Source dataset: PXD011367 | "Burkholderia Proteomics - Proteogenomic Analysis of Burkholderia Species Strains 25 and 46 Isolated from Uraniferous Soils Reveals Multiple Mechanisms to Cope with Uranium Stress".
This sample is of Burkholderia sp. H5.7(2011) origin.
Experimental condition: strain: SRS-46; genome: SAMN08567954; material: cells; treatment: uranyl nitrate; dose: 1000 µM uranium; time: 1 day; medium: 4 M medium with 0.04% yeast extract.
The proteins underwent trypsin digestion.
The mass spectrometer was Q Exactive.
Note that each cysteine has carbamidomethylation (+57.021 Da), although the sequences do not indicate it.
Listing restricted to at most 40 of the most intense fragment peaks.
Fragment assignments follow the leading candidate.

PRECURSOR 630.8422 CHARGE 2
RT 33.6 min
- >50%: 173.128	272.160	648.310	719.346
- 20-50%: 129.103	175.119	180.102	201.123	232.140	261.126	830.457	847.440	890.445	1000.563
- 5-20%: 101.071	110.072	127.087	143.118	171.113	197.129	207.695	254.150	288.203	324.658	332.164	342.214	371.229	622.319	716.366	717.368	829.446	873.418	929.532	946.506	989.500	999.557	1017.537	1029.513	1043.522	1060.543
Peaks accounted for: [(175.119, "y1"), (648.310, "y6"), (324.658, "y6^2"), (719.346, "y7"), (890.445, "y8"), (1060.543, "y10"), (201.123, "b2"), (272.160, "b3"), (371.229, "b4"), (873.418, "y8-17"), (1043.522, "y10-17"), (254.150, "b3-18"), (173.128, "a2"), (622.319, "prec-17^2"), (143.118, "int VA-28"), (171.113, "int VA"), (342.214, "int AVK[Carbamyl]")]
Sequences that fit: {"TVAVK[Carbamyl]APGFGDR": "fairly high"}
Formula: C55H89N17O17
Calculated mass: 1259.6622 Da
Mass error: +6.0 ppm
Matched intensity: 56%
Backbone bonds with an ion: 6 of 11
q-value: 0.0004
Precursor neutral mass: 1259.670 Da
Stretches of unproven order: T1-V2, P7-D11